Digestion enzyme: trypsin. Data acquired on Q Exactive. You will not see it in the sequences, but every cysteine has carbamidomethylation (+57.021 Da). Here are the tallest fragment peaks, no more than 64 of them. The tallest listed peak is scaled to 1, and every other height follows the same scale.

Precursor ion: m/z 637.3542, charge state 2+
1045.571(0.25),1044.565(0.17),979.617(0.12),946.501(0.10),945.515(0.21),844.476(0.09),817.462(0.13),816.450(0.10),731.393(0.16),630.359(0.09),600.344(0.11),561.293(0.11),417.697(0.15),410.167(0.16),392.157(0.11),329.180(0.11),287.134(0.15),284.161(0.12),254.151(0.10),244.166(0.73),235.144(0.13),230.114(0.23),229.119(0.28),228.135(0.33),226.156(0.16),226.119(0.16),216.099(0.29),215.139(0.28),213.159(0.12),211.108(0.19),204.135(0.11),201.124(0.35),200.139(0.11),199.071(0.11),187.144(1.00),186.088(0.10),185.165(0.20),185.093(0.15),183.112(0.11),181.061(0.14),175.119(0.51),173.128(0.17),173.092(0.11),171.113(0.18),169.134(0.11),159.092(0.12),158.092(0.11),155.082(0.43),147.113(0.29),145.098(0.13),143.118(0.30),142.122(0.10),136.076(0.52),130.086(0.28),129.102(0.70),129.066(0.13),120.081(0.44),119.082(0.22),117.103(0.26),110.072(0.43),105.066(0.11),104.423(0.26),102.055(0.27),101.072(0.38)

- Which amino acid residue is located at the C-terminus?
  K, lysine.

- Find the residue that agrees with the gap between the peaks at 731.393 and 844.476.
  The residue mass of leucine or isoleucine (L/I) is 113.084, which matches the gap of 113.083.

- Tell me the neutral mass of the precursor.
  The m/z less the proton mass (1.00728), all multiplied by 2, is 1272.694 Da.

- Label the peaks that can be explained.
  imm. Q (101.072), y1-H2O (129.102), y1-NH3 (130.086), y1 (147.113), a2 (187.144), b2 (215.139), y2-H2O (226.156), y2 (244.166), b3-H2O (284.161), y6-NH3^2 (329.180), y5 (561.293), b6 (600.344), y7 (731.393), y8 (844.476)

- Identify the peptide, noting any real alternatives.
  TLSQLGITTDPK
P(correct): 99%